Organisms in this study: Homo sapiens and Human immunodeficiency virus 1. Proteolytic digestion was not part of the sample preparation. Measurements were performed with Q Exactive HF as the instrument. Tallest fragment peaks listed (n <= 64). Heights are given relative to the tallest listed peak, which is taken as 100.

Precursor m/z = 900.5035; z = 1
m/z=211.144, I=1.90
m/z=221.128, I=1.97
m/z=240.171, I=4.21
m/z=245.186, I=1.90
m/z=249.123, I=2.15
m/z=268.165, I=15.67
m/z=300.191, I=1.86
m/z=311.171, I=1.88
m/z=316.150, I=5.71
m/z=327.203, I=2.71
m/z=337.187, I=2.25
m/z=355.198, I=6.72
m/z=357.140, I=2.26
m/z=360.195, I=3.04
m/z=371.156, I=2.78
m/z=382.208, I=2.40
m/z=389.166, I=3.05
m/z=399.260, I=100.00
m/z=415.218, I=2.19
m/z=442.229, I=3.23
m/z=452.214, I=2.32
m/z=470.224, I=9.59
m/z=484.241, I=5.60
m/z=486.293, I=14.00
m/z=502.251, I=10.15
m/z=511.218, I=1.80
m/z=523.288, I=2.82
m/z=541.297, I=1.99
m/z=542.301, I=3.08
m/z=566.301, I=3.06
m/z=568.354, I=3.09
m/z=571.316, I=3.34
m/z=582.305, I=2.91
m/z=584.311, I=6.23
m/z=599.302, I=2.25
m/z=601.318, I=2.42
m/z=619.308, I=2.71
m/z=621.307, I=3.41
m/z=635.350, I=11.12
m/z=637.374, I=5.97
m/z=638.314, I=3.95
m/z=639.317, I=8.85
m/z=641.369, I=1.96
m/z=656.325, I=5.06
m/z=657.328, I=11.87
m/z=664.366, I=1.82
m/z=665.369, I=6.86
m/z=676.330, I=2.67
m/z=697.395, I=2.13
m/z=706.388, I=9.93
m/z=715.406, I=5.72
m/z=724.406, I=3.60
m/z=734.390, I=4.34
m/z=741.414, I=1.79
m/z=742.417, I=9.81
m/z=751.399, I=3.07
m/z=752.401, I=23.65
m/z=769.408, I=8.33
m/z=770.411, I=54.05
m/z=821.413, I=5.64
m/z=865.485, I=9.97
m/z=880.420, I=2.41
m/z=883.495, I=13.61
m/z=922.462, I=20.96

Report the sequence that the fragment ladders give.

The precursor is at m/z 900.5035, its charge is 1+, and its neutral mass is 899.496 Da.

y-ion series, C-terminus onward, starting at 19.018 (water plus a proton):
y2 245.186: +226.168 = possibly L/I + L/I
y4 399.260: +154.074 = a gap that could be G + P
y5 486.293: +87.033 = S
y6 601.318: +115.025 = D
Subtracting the last y ion from MH+: 299.19 = an unassigned stretch

b series from the N-terminal end, starting value H+ (1.007):
b? 300.191: +299.184 = an unassigned stretch
b? 415.218: +115.027 = D
b? 502.251: +87.033 = S
b? 599.302: +97.051 = P
b? 656.325: +57.023 = G
b? 769.408: +113.083 = L/I
Interval from the last b ion to the full peptide (MH+ less H2O): 113.08 = L/I

Putting the steps together: (299.184 Da)DSPGLL. This is not a full sequence. Each L may be isoleucine.

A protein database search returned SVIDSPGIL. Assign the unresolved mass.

The gap of 299.184 is SVI, calculated 299.185.
Whole peptide: calculated 899.496 Da, measured 899.496.

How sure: very high
What each peak is: 245.186 = y2; 268.165 = internal PGI; 300.191 = b3; 316.150 = internal IDS; 355.198 = internal SPGI; 357.140 = internal DSPG; 399.260 = y4; 415.218 = b4; 484.241 = b5-H2O; 486.293 = y5; 502.251 = b5; 599.302 = b6; 601.318 = y6; 638.314 = b7-H2O; 656.325 = b7; 741.414 = a8; 751.399 = b8-H2O; 769.408 = b8